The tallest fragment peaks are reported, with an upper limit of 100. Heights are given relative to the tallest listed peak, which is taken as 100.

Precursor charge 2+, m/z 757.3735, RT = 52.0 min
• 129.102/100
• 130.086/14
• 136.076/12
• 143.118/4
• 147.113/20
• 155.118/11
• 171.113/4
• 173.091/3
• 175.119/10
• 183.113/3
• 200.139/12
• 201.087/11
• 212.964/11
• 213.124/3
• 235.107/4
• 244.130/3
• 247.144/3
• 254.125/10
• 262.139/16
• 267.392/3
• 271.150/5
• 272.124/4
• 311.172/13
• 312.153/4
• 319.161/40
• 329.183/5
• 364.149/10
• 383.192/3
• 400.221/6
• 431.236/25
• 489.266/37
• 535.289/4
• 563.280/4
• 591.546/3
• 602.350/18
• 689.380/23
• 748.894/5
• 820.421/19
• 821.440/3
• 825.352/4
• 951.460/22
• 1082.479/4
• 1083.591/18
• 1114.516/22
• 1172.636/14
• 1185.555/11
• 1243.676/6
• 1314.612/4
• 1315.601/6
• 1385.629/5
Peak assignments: 129.102: y1-H2O | 130.086: y1-NH3 | 136.076: immonium Y | 143.118: internal-LG-CO | 147.113: y1 | 171.113: internal-LG | 173.091: internal-AE-CO | 183.113: b2-NH3 | 200.139: b2 | 201.087: internal-AE | 235.107: internal-AY | 244.130: y2-H2O | 262.139: y2 | 272.124: internal-AEA | 311.172: b3-H2O | 312.153: b3-NH3 | 319.161: y3 | 329.183: b3 | 364.149: internal-EAY | 383.192: b4-NH3 | 400.221: b4 | 489.266: y5 | 535.289: a5 | 563.280: b5 | 602.350: y6 | 689.380: y7 | 820.421: y8 | 825.352: b7 | 951.460: y9 | 1114.516: y10 | 1185.555: y11 | 1314.612: y12 | 1385.629: y13
Leading candidate: KAEAYMMSLGIGDK
ID confidence: low, 50%
Lower-ranked matches: KAEAYMMSLGLGDK (low, 50%)
Mass alone cannot separate the I and L versions.
Precursor neutral mass: 1512.732 Da

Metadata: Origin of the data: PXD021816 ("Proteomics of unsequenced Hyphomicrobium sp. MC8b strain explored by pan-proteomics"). Sample species: Hyphomicrobium sp. MC8b. Proteins were subjected to digestion with trypsin. Tandem mass spectra were obtained on Q Exactive HF.